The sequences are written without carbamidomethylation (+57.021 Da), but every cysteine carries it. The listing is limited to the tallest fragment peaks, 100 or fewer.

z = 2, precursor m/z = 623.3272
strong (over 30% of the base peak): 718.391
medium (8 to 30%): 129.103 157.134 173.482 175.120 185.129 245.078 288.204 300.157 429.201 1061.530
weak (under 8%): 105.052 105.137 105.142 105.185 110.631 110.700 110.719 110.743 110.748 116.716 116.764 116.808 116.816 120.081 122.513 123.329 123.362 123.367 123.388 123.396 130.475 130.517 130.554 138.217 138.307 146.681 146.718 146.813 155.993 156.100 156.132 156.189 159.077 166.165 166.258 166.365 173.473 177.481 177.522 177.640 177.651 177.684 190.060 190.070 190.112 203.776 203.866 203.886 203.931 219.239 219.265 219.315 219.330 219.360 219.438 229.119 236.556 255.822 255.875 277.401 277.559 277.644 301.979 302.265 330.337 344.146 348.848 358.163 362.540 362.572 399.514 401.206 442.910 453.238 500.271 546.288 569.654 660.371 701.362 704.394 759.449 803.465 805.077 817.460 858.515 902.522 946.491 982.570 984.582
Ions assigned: 718.391 y6+; 288.204 y2+; 157.134 a2+; 1061.530 y9+; 245.078 int. DE; 300.157 b3+; 175.120 y1+; 429.201 b4+; 185.129 b2+; 401.206 a4+; 120.081 imm(F); 344.146 int. DEV; 701.362 y6-NH3+; 817.460 y7+; 358.163 int. LDE; 229.119 int. LD
Proposed peptide: ALDEVPAFDLR
Est. probability: 0.99
PTMs: none; Formula: C56H88N14O18; Calculated monoisotopic mass: 1244.6401 Da; Mass error: -0.2 ppm; Backbone bonds with an ion: 6 of 10; From protein: Glycosyl transferase, group 2 family protein (DVU_2992, Q726W4)

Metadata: This sample is of Nitratidesulfovibrio vulgaris str. Hildenborough origin. Sample details: strain: Hildenborough DSM 644; material: whole cell pellet; treatment: no sulfamethoxazole; dose: 0 µM; medium: hydrogen, acetate, sulfate; time: day 31, late stationary phase; extract: tryptic digest of crude extract. Protein digestion was performed with trypsin. Note that the data were acquired on Orbitrap Fusion with HCD fragmentation.